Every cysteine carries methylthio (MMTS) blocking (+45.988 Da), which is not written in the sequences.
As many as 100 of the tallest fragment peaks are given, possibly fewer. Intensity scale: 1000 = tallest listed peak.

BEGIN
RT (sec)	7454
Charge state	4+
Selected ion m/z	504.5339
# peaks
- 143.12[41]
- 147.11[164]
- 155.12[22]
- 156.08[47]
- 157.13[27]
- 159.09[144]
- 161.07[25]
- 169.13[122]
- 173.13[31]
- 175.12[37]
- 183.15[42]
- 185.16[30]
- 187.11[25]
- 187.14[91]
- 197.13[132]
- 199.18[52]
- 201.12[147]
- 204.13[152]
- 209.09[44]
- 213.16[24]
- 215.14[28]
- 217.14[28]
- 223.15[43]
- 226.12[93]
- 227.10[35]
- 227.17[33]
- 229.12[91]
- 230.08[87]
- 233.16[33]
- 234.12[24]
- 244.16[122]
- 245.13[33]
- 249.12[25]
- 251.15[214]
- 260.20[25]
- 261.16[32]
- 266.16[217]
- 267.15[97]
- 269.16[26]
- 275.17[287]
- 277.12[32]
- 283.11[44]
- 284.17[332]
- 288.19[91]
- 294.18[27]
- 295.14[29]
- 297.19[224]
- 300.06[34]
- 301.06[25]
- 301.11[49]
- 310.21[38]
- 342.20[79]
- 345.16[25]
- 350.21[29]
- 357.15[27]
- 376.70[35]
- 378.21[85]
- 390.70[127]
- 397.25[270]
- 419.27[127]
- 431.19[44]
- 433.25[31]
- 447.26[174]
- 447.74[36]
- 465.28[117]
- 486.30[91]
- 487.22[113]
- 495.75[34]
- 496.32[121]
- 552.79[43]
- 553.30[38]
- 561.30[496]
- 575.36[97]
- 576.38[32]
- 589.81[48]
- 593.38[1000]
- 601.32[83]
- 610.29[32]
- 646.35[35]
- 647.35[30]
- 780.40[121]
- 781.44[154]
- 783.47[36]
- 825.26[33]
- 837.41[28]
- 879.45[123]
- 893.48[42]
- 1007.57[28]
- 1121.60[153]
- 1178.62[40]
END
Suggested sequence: NKETHGLILDIGMPVLHK - 99%
Modified residues: none; Formula: C90H151N25O25S; Explained intensity: 57%; Protein: Glutamine-dependent NAD(+) synthetase (QNS1, P38795)
Peak annotations:
  147.11 y1
  284.17 y2
  397.25 y3
  496.32 y4
  593.38 y5
  297.19 y5^2
  781.44 y7
  610.29 b5
  780.40 b7
  390.70 b7^2
  893.48 b8
  1121.60 b10
  561.30 b10^2
  646.35 b12^2
  266.16 y2-H2O
  553.30 y10-NH3^2
  226.12 b2-NH3
  552.79 b10-NH3^2
  169.13 int. PV-CO
  185.16 int. VL-CO
  197.13 int. PV
  199.18 int. LI-CO
  201.12 int. LD-CO
  213.16 int. VL
  223.15 int. LH-CO
  227.17 int. LI
  229.12 int. LD
  251.15 int. LH
  310.21 int. PVL
  342.20 int. ILD

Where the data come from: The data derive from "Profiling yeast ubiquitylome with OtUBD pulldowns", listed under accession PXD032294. The sample was sourced from Saccharomyces cerevisiae. Sample details: material: whole cell lysate, affinity pulldown eluate; medium: YPD; time: mid-exponential phase. Digestion of the proteins employed trypsin. MS/MS acquired on Q Exactive.